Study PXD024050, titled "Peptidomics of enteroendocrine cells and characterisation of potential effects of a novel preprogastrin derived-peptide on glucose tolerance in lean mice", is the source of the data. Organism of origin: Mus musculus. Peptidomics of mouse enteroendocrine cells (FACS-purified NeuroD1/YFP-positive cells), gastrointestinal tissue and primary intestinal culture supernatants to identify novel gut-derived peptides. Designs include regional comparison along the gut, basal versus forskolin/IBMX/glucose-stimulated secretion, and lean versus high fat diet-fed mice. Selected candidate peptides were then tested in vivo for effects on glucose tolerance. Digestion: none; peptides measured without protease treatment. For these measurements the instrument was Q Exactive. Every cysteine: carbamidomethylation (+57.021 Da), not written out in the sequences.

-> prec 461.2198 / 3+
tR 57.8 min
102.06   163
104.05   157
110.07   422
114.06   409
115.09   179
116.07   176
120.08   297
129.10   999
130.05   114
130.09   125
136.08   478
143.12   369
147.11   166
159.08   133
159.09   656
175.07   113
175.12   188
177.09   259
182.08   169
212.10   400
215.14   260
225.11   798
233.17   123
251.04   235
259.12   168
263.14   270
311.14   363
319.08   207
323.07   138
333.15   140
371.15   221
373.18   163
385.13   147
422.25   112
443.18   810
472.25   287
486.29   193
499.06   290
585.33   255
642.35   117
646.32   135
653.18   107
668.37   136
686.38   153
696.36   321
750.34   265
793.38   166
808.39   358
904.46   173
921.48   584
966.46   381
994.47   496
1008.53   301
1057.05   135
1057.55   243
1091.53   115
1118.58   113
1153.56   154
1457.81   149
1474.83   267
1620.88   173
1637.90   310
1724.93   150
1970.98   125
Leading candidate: KGVHAEEGWPNSA (prob. 0.90)
Intensity explained: 17% | Backbone bonds with an ion: 5 of 12 | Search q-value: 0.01 | Protein: Carbonyl reductase [NADPH] 1 (Cbr1, P48758) | Protein's organism: Mus musculus | Precursor neutral mass: 1380.638 Da | Order taken from the database: K1-H4, A5-G8, S12-A13
Peak assignments:
177.09,y2
422.25,b4
808.39,b8
994.47,b9
1091.53,b10
159.08,y2-18
371.15,y4-17
102.06,imm(E)
110.07,imm(H)
159.09,imm(W)